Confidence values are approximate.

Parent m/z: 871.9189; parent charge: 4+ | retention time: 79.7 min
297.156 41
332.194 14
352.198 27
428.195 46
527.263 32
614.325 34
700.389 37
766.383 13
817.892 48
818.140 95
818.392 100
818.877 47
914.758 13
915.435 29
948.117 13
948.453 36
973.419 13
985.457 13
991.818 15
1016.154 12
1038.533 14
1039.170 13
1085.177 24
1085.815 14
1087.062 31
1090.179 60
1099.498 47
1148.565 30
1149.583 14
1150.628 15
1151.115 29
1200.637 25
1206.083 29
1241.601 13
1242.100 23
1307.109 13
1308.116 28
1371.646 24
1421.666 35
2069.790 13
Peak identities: 297.16 is PGAA internal, 332.19 is y3, 352.20 is b4-18, 428.20 is PGAAM internal, 527.26 is PGAAMV internal, 817.89 is y30(4+), 818.14 is y30(4+) 13C, 818.39 is y30(4+) 13C2, 914.76 is y24(3+), 985.46 is y8, 1038.53 is y18(2+), 1090.18 is y30(3+), 1099.50 is y9, 1148.57 is y20(2+), 1206.08 is y21(2+), 1241.60 is y22(2+), 1242.10 is y22(2+) 13C, 1371.65 is y24(2+)
Candidates, best first:
1. SKPGAAMVEMADGYAVDRAITHLNNNFMFGQK via the M+1 peak, probability 90%
Mods: none | Formula: C151H235N43O46S3 | Calculated monoisotopic mass: 3482.6534 Da | Backbone bonds with an ion: 9 of 31 | Protein match: Heterogeneous nuclear ribonucleoprotein L (HNRNPL, P14866) | Protein's organism: Homo sapiens | Measured neutral mass: 3483.646 Da (M+1 peak) | Order not fixed by the main ion series: S1-K2, P3-V8, E9-M10, G13-Y14, A15-L23, N25-F29, G30-K32

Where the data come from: Taxonomy: Homo sapiens. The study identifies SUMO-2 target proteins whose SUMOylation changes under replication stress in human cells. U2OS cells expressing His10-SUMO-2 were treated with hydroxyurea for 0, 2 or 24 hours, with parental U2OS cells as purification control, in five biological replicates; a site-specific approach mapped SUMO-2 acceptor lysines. Experimental condition: strain: U2OS; extract: His10-SUMO-2 conjugate purification (denaturing). Proteolytic enzyme: trypsin. How were the ions fragmented? By HCD.